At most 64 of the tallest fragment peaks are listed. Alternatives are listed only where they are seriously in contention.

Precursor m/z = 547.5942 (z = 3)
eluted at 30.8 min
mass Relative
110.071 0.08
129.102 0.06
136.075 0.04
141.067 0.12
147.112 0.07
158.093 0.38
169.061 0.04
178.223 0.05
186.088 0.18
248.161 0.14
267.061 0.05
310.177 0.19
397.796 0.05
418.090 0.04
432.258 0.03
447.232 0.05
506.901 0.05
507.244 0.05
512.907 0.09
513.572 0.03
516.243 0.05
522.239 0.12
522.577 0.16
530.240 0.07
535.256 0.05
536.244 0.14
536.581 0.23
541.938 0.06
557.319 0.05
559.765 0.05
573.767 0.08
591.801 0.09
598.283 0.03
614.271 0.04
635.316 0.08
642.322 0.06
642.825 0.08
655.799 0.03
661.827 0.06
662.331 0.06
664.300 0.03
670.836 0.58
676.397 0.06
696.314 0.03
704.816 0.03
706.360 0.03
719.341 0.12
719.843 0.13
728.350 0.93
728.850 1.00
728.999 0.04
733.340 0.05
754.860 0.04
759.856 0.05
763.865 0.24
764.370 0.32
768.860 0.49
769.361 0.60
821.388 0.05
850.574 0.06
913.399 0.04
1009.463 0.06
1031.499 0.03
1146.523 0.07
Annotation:
147.112	y1
310.177	y2
447.232	y3
635.316	y5
913.399	y7
535.256	y8²⁺
591.801	y9²⁺
642.322	y10²⁺
670.836	y11²⁺
728.350	y12²⁺
763.865	y13²⁺
186.088	b2
129.102	y1-H2O
661.827	y11-H2O²⁺
662.331	y11-NH3²⁺
719.341	y12-H2O²⁺
719.843	y12-NH3²⁺
754.860	y13-H2O²⁺
169.061	b2-NH3
158.093	a2
110.071	imm(H)
136.075	imm(Y)
642.825	y10²⁺ iso1
728.850	y12²⁺ iso1
764.370	y13²⁺ iso1
Possible sequences:
1. NADGTIRYDSTHYK	0.99
Modified residues: none
Molecular formula: C70H105N21O25
Error: +1.0 ppm
Bonds covered: 11 of 13
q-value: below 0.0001
Observed mass: 1639.761 Da

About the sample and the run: The peptides come from proteins digested with trypsin. Instrument = Orbitrap Fusion Lumos; fragmentation = HCD.